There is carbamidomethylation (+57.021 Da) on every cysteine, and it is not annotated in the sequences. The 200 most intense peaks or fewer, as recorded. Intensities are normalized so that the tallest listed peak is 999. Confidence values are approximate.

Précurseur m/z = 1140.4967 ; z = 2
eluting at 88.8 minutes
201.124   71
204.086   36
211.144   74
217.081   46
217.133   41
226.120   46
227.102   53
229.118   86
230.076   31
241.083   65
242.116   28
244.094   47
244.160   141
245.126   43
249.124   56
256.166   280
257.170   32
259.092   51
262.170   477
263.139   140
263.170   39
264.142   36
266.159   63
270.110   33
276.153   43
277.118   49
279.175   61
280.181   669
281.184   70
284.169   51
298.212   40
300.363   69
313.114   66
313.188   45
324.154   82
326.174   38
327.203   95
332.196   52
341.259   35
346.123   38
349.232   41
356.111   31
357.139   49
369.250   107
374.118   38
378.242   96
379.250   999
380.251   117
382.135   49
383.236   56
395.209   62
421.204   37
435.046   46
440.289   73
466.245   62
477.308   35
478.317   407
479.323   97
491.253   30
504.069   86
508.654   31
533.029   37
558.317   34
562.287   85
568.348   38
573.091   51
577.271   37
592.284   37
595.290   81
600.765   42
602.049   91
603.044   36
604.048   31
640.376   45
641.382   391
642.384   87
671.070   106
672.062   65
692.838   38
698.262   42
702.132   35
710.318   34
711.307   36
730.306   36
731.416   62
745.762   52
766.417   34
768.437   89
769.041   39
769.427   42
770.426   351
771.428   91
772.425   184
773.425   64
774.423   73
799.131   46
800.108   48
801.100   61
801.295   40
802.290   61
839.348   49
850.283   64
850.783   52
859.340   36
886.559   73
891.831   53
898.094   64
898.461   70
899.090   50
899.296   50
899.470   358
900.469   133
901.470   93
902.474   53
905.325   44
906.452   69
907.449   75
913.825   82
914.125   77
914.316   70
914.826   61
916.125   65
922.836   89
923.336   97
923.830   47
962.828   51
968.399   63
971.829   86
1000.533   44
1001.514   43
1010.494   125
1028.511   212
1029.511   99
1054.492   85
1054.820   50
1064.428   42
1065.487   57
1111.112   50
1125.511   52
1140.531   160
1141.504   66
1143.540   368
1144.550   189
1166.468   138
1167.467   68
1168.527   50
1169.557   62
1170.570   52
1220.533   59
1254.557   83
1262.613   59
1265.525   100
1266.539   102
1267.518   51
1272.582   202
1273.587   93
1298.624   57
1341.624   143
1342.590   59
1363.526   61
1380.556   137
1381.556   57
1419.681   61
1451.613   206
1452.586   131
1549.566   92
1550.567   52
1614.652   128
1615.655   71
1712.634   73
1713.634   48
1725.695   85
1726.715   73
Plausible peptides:
* AALLAQYADVT[Phospho]DEEDEADEK[Label:2H(4)]: near certain
Share of listed intensity explained: 28% | From protein: Coiled-coil domain-containing protein 43 (CCDC43, Q96MW1) | Protein positions: 129-148 | Taxon: Homo sapiens | Precursor neutral mass: 2278.979 Da | Order not shown by the fragments: A1-L3, A8-D9, V10-D12, E19-K20
Ions assigned: b3 256.166 | b3 13C 257.170 | y2-H2O 262.170 | y2 280.181 | y2 13C 281.184 | internal-ALL 298.212 | internal-LAQ 313.188 | internal-DEE-H2O 356.111 | b4 369.250 | internal-DEE 374.118 | y3 395.209 | b5 440.289 | y4 466.245 | b6 568.348 | y5-H2O 577.271 | y5 595.290 | y6 710.318 | b7 731.416 | y7 839.348 | b9-H2O 899.470 | b9-H2O 13C 900.469 | b9-H2O 13C2 901.470 | b9-H2O 13C3 902.474 | y8 968.399 | y10-H3PO4 1166.468 | y10-H3PO4 13C 1167.467 | y11-H3PO4 1265.525 | y11-H3PO4 13C 1266.539 | y11 1363.526 | y12-H3PO4 1380.556 | y12-H3PO4 13C 1381.556 | y13-H3PO4 1451.613 | y13 1549.566 | y13 13C 1550.567 | y14-H3PO4 1614.652 | y14-H3PO4 13C 1615.655 | y14 1712.634 | y14 13C 1713.634

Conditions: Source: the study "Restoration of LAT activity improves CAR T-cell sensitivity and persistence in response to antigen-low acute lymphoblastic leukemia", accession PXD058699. Organism: Homo sapiens. Sample conditions: strain: Jurkat (CD22BBz CAR clone) co-incubated with NALM6; material: cells; time: 15 min co-incubation; extract: phosphopeptides (TiO2 and Fe-NTA enrichment); fraction: high pH fraction 6. Digestion of the proteins employed trypsin. Instrument used: Q Exactive HF-X. Fragmentation used: HCD.